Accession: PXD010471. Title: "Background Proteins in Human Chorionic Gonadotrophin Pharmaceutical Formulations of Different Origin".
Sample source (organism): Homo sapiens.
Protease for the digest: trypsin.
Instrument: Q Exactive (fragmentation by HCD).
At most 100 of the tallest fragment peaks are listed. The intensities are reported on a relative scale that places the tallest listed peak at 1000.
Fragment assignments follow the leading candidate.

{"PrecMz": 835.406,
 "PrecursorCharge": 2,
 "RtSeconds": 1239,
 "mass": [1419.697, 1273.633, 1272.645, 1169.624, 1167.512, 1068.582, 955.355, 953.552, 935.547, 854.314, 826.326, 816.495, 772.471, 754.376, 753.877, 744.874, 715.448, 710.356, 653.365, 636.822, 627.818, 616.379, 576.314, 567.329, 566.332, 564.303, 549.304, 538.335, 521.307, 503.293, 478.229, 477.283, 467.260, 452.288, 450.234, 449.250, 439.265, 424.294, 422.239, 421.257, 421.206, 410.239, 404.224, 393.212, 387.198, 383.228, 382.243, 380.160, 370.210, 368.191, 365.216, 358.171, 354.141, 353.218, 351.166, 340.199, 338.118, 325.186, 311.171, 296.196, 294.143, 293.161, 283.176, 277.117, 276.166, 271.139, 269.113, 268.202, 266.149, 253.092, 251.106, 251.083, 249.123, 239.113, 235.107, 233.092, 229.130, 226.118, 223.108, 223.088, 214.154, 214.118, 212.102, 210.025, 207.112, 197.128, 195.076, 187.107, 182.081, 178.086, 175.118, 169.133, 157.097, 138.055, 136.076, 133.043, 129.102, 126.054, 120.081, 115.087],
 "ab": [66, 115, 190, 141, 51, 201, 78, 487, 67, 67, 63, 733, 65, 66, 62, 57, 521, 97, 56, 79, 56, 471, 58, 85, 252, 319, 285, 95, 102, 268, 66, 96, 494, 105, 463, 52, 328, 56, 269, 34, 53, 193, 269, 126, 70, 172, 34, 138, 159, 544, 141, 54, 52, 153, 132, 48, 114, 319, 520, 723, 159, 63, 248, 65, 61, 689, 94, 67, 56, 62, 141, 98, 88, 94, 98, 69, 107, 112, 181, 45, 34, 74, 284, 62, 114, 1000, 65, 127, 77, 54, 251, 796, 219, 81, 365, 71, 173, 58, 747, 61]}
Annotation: y1 +R (175.118) | y2 +T (276.166) | y3 +Q (404.224) | y4 +V (503.293) | y5 +L (616.379) | y6 +V (715.448) | y7 +T (816.495) | y8 +H (953.552) | y8(2+) (477.283) | y9 +D (1068.582) | y10 +T (1169.624) | y11 +C (1272.645) | y11(2+) (636.822) | y12 +F (1419.697) | y12(2+) (710.356) | y13(2+) +S (753.877) | b2 +YS (251.106) | b7 (854.314) | b8 +T (955.355) | b10 +VL (1167.512) | y3-NH3 (387.198) | y8-H2O (935.547) | y10-H2O(2+) (576.314) | y11-H2O(2+) (627.818) | y13-H2O(2+) (744.874) | b2-H2O (233.092) | b3-H2O (380.160) | a2 (223.108) | internal SFC (338.118) | internal TDH (354.141) | immonium F (120.081) | immonium Y (136.076) | y13(2+) 13C (754.376)
Assignment: YSFCTDHTVLVQTR (prob. 99%)
Mods: none
Elemental formula: C73H112N20O23S
Calculated mass: 1668.7930 Da
Share of listed intensity explained: 34%
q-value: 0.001
Measured neutral mass: 1668.797 Da